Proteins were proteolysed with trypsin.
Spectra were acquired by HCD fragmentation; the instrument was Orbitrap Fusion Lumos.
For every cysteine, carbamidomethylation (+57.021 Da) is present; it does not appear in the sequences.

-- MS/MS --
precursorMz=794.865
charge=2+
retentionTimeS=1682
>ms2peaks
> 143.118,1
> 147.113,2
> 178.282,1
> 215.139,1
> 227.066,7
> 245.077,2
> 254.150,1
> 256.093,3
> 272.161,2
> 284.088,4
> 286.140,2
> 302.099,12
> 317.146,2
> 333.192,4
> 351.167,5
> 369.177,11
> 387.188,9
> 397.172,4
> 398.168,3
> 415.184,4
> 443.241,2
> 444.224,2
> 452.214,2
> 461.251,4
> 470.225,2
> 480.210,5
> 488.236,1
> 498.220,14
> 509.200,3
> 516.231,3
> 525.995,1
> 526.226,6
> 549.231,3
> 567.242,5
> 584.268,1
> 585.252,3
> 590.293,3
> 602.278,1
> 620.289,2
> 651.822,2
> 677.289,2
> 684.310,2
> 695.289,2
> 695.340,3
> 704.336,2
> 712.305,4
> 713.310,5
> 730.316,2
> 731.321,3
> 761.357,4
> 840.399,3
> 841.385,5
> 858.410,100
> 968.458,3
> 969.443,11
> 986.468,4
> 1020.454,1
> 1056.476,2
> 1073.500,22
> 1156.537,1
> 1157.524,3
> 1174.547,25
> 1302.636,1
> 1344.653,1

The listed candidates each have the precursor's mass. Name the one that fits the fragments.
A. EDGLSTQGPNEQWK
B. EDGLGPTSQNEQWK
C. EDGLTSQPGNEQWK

C

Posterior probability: 0.99
Annotation:
y7	858.410
y10	1174.547
y9	1073.500
b5-18	498.220
b3	302.099
y8-17	969.443
a4	387.188
b2-18	227.066
int PGNEQ	526.226
b7-18	713.310
y7-17	841.385
b3-18	284.088
y2	333.192
y6	761.357
int PGNEQW	712.305
b4-18	397.172
b4	415.184
y8	986.468
y3	461.251
b5	516.231
b7	731.321
y7-18	840.399
y8-18	968.458
y4	590.293
y10-17	1157.524
b6-18	585.252
int PGNE	398.168
int GLT	272.161
y5	704.336
y1	147.113
y3-17	444.224
y9-17	1056.476
b2	245.077
y3-18	443.241
int TSQ	317.146
int DGL	286.140
y10-18	1156.537
a5	488.236
int LT	215.139
int GLT-18	254.150
y12	1344.653